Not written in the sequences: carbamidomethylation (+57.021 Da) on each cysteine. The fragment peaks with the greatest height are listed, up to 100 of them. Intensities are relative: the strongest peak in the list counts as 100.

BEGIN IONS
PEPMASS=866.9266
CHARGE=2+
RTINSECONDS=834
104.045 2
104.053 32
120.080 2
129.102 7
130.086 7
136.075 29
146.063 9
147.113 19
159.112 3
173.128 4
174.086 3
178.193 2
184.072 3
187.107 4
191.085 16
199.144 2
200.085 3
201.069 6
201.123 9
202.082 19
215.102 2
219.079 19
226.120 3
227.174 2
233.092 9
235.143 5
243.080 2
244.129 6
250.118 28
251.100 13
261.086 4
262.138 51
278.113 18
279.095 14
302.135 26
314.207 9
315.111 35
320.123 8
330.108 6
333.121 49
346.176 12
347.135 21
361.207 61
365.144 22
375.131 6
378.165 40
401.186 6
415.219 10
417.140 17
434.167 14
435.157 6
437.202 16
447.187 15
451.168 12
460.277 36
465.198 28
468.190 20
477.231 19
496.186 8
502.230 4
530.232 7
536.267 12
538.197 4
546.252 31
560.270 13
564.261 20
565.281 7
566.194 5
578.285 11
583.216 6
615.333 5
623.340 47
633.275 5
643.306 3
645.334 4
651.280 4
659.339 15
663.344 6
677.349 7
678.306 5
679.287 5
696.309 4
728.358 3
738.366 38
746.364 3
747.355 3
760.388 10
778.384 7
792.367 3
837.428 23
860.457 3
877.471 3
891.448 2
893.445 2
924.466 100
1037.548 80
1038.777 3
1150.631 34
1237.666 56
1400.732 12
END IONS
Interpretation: MSNYSLLSVDYVVDK
Conf.: near certain
PTMs: none; Chemical formula: C77H121N17O26S; Monoisotopic mass: 1731.8389 Da; Precursor error: -0.2 ppm; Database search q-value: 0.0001; Observed mass: 1731.839 Da; Order not shown by the fragments: M1-S2
Ion assignments: 104.05: imm M | 129.10: y1-H2O | 130.09: y1-NH3 | 136.08: imm Y | 147.11: y1 | 159.11: int(SV-CO) | 173.13: int(SL-CO) | 174.09: int(SN-CO) | 184.07: int(SN-H2O) | 187.11: int(SV) | 191.09: a2 | 199.14: int(VV) | 201.07: b2-H2O | 201.12: int(SL) | 202.08: int(SN) | 215.10: int(VD) | 219.08: b2 | 227.17: int(LL) | 244.13: y2-H2O | 250.12: int(NY-CO) | 262.14: y2 | 278.11: int(NY) | 279.10: int(DY) | 302.14: int(SVD) | 314.21: int(SLL) | 315.11: b3-H2O | 333.12: b3 | 347.14: int(SNY-H2O) | 361.21: y3 | 365.14: int(SNY) | 378.17: int(VDY) | 415.22: int(LSVD) | 460.28: y4 | 465.20: int(SVDY) | 468.19: a4 | 477.23: int(VDYV) | 496.19: b4 | 566.19: b5-NH3 | 583.22: b5 | 623.34: y5 | 696.31: b6 | 738.37: y6 | 792.37: b7-NH3 | 837.43: y7 | 924.47: y8 | 1037.55: y9 | 1150.63: y10 | 1237.67: y11 | 1400.73: y12

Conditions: The peptides result from digestion with trypsin. Acquired on Orbitrap Fusion Lumos.